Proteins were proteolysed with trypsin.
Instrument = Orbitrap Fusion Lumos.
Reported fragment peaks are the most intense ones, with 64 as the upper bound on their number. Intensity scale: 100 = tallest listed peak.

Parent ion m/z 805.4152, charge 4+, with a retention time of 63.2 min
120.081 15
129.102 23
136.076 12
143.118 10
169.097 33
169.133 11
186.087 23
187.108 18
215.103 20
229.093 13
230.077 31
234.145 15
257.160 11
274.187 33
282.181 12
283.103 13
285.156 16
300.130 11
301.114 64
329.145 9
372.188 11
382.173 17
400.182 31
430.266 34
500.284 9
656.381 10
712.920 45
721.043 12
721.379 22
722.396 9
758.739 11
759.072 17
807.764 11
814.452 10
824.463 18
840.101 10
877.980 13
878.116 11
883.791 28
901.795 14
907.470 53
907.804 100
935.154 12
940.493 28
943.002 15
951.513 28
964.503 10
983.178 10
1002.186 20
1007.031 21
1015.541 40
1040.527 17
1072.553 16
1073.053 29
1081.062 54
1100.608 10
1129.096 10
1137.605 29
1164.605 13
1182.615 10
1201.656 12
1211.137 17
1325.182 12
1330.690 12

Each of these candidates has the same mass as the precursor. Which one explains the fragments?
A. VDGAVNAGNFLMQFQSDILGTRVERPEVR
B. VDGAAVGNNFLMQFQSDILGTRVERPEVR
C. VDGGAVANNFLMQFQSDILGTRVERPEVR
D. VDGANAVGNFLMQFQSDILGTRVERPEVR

C: VDGGAVANNFLMQFQSDILGTRVERPEVR. In terms of matched b and y ions, the counts are 17 for A, 19 for B, 23 for C and 17 for D.

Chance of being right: 99%
Annotation: immonium F 120.081, internal-AN 186.087, a2 187.108, b2 215.103, internal-NN 229.093, internal-DGG 230.077, y2-NH3 257.160, y2 274.187, internal-VAN 285.156, internal-ANN 300.130, internal-DGGA 301.114, b4 329.145, a5 372.188, b5-H2O 382.173, b5 400.182, y4 500.284, y5 656.381, y12^2 712.920, y18^3 721.043, y18^3 isotope 721.379, y19^3 758.739, y19^3 isotope 759.072, y20^3 807.764, y15^2 877.980, y22^3 883.791, y23^3 907.470, y23^3 isotope 907.804, y24^3 940.493, y16-NH3^2 943.002, y16^2 951.513, y26^3 983.178, y27^3 1002.186, y17-NH3^2 1007.031, y17^2 1015.541, y28^3 1040.527, y18-NH3^2 1072.553, y18-NH3^2 isotope 1073.053, y18^2 1081.062, y19-NH3^2 1129.096, y19^2 1137.605, y20^2 1211.137, y22^2 1325.182